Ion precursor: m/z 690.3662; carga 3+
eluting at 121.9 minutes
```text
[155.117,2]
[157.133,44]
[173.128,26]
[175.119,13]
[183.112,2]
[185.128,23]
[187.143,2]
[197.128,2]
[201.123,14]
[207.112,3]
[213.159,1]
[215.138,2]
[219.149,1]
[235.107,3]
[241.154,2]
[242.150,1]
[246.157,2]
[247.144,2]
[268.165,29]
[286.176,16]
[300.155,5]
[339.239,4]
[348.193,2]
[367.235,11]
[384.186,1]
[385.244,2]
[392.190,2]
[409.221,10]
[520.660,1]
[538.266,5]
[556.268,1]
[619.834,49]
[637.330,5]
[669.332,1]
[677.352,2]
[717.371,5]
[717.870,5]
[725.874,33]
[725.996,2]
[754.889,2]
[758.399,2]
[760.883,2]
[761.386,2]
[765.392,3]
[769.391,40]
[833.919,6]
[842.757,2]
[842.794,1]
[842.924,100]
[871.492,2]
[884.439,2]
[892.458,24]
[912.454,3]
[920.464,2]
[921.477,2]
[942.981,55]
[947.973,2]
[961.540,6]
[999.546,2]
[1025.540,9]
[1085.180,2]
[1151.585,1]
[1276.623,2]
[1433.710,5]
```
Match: AITVFSPDGRLFQVEYAR - secure
Formula: C95H145N25O27; Theoretical neutral mass: 2068.0742 Da; Error: +1.3 ppm; Explained intensity: 90%; Neutral mass: 2068.077 Da
Identified fragments: a2 157.133; internal-TV-28 173.128; y1 175.119; internal-TV-18 183.112; b2 185.128; internal-IT-28 187.143; internal-IT-18 197.128; internal-TV 201.123; internal-FS-28 207.112; internal-IT 215.138; internal-VF-28 219.149; internal-FS 235.107; y2 246.157; internal-VF 247.144; b3-18 268.165; b3 286.176; internal-TVF 348.193; b4-18 367.235; b4 385.244; y3-17 392.190; y3 409.221; y4 538.266; y10(2+) 619.834; y5 637.330; y11(2+) 677.352; y12(2+) 725.874; y13-17(2+) 760.883; y13-17(2+) M+1 761.386; y6 765.392; y13(2+) 769.391; y14-18(2+) 833.919; y14(2+) 842.924; y15(2+) 892.458; y7 912.454; y16(2+) 942.981; y8 1025.540; y12-17 1433.710

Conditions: Experimental condition: organism: Methanomassiliicoccus luminyensis; strain: DSM 25720; material: cells; extract: whole cell extract; time: 10 days growth. Digestion was done with trypsin. Spectra from Q Exactive, fragmentation method HCD.